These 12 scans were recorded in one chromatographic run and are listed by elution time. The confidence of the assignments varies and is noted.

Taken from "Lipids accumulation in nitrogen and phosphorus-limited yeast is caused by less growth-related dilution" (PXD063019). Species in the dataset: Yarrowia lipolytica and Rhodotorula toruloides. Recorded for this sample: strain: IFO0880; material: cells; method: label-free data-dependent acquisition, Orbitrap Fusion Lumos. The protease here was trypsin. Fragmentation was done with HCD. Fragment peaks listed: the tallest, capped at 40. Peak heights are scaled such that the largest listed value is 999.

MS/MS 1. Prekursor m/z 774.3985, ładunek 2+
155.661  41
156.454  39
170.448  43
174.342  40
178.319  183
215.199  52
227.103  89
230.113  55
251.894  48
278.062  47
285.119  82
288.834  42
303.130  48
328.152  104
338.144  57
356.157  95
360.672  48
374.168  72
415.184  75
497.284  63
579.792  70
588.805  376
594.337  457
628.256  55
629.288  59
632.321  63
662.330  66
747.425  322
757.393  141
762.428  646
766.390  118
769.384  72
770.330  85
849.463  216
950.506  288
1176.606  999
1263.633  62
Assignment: unidentified
Some peaks fit a peptide that may have been co-isolated: AASGSPETSPAPPGPAR, 2+, precursor 775.38. Ions: b3 230.113, b5 374.168, y5 497.284, y6 594.337, y8 762.428, y9 849.463, y10 950.506, y12 1176.606, y13 1263.633

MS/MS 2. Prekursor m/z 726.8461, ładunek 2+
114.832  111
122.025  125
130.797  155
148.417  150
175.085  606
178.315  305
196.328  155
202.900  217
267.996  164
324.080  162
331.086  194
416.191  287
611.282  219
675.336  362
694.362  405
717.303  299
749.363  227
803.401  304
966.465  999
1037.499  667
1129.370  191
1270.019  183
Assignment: no confident match

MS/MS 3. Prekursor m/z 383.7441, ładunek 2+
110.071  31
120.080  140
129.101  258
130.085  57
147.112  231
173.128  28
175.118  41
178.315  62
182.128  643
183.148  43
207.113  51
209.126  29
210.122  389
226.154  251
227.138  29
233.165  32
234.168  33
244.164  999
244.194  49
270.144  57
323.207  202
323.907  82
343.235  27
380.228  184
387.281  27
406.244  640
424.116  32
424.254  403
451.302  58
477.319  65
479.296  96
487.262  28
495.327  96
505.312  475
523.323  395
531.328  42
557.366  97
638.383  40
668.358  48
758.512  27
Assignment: KPLPSPK (50%)
Peak identities:
129.101 → y1-H2O
130.085 → y1-NH3
147.112 → y1
209.126 → b2-NH3
226.154 → b2
227.138 → y2-NH3
244.164 → y2
495.327 → a5
505.312 → b5-H2O
523.323 → b5
638.383 → y6

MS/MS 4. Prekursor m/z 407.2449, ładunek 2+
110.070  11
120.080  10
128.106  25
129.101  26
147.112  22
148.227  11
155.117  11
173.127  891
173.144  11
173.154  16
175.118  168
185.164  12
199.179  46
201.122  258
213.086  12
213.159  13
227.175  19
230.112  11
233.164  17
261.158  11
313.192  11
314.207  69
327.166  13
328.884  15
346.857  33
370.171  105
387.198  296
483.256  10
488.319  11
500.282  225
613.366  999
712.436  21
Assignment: TVLLPDR (90%)
Explained intensity: 92%
Stretches of unproven order: P5-D6
Peak identities:
173.127 → a2
175.118 → y1
185.164 → internal VL-CO
199.179 → internal LL-CO
201.122 → b2
213.086 → internal PD
213.159 → internal VL
227.175 → internal LL
314.207 → b3
370.171 → y3-NH3
387.198 → y3
483.256 → y4-NH3
500.282 → y4
613.366 → y5
712.436 → y6

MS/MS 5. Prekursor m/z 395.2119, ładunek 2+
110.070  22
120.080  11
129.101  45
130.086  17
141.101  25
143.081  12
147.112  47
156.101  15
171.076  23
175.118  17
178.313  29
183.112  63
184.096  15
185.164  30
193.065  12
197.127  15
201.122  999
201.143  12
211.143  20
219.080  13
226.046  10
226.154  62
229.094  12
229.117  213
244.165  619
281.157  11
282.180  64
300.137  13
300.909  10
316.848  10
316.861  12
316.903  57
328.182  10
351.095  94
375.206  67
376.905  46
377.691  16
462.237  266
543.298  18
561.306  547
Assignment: unidentified

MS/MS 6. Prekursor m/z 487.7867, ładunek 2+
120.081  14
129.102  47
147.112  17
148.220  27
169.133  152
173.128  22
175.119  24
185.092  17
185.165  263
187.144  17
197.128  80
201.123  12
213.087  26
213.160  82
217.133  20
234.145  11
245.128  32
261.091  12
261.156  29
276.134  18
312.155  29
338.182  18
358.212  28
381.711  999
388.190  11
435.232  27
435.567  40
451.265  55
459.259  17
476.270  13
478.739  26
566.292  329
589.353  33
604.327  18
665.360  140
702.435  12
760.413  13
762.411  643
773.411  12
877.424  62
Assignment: LVPVDIYR (98%)
Explained intensity: 82%
Stretches of unproven order: L1-V2
Peak identities:
169.133 → internal VP-CO
175.119 → y1
185.165 → a2
197.128 → internal VP
213.160 → b2
312.155 → internal PVD
338.182 → y2
381.711 → y6++
451.265 → y3
566.292 → y4
665.360 → y5
762.411 → y6

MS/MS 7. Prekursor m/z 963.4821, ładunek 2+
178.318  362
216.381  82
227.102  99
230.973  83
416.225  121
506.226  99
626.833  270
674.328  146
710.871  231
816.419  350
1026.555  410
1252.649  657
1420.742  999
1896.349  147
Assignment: GTAFEPAPEPLPTTTPSGR (90%)
Explained intensity: 80%
Stretches of unproven order: G1-E5, P6-A7, P8-E9, P10-L11, P12-T15, P16-R19
Peak identities:
227.102 → internal EP
416.225 → y4
506.226 → b5
626.833 → y12++
710.871 → y14++
816.419 → y8
1026.555 → y10
1252.649 → y12
1420.742 → y14

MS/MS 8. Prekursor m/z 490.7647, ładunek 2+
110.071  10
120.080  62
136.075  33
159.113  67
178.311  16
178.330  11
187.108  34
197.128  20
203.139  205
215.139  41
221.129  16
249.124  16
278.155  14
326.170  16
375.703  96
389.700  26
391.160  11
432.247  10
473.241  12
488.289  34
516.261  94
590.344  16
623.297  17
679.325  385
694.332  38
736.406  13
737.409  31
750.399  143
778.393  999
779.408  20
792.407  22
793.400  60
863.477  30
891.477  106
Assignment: no reliable match

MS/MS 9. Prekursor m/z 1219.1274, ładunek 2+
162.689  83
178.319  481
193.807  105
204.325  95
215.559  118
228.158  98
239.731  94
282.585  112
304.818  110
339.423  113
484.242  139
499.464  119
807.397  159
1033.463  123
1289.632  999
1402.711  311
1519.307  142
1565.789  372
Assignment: AIESTITGVYLPASQVGSVSGEGSK (60%)
Peak identities:
484.242 → b5-H2O
807.397 → y9
1289.632 → y14
1402.711 → y15
1565.789 → y16

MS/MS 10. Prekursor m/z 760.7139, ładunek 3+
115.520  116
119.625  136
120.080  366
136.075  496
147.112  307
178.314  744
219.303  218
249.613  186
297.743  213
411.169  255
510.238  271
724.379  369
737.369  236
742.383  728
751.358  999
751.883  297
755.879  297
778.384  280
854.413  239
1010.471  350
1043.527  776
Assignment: unknown

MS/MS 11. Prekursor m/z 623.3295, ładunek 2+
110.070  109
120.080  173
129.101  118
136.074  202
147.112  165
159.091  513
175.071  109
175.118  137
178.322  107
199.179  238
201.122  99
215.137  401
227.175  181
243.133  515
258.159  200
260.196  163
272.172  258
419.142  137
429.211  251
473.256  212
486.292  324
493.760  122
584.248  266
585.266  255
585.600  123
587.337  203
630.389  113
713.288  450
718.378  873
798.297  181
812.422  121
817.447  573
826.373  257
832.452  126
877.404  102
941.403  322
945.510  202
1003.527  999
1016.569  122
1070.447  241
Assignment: LEWVMTPELK (99%)
Explained intensity: 50%
Stretches of unproven order: L1-E2, P7-E8
Peak identities:
129.101 → y1-H2O
147.112 → y1
159.091 → W immonium
215.137 → a2
243.133 → b2
260.196 → y2
429.211 → b3
486.292 → y4
587.337 → y5
718.378 → y6
817.447 → y7
1003.527 → y8

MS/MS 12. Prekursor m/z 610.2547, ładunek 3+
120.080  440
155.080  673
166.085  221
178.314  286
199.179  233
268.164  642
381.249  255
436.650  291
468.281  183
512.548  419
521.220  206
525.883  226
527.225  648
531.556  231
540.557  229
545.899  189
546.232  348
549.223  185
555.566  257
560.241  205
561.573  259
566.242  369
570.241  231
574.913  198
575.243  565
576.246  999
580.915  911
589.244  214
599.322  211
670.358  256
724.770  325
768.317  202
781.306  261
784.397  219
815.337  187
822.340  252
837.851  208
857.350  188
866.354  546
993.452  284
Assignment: unidentified